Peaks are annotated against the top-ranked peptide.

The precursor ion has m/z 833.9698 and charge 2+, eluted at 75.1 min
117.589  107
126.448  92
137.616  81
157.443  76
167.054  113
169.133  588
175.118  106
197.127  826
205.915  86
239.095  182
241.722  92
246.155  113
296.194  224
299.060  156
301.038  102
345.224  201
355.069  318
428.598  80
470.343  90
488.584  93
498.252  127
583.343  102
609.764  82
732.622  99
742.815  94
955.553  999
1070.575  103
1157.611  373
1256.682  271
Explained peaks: 175.12 [y1], 246.16 [y2], 345.22 [y3], 955.55 [y9], 1070.58 [y10], 1157.61 [y11], 1256.68 [y12], 197.13 [b2-H2O], 296.19 [internal PVV], 498.25 [internal PVVSD]
Best candidate: LTPVVSDPALLTDVAR (90%)
Modifications: none
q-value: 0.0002
Protein: Alanine racemase (alr, A0A0K2GBC5)
Organism: Nitrospira moscoviensis
Order taken from the database: L1-V4, P8-D13

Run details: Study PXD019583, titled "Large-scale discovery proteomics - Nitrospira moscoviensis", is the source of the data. Taxonomy: Nitrospira moscoviensis. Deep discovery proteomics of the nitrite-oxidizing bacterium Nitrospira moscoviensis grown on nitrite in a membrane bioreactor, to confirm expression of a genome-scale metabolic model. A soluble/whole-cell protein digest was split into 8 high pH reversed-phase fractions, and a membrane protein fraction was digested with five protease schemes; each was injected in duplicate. Experimental condition: run type: fraction series; strain: M-1; genome: NZ_CP011801.1; material: cells; medium: NOB mineral salts medium with nitrite; setting: membrane bioreactor, steady state; extract: soluble protein fraction, high pH reversed-phase fractionated; fraction: high pH fraction 5. The digestion used trypsin. Source instrument: Q Exactive.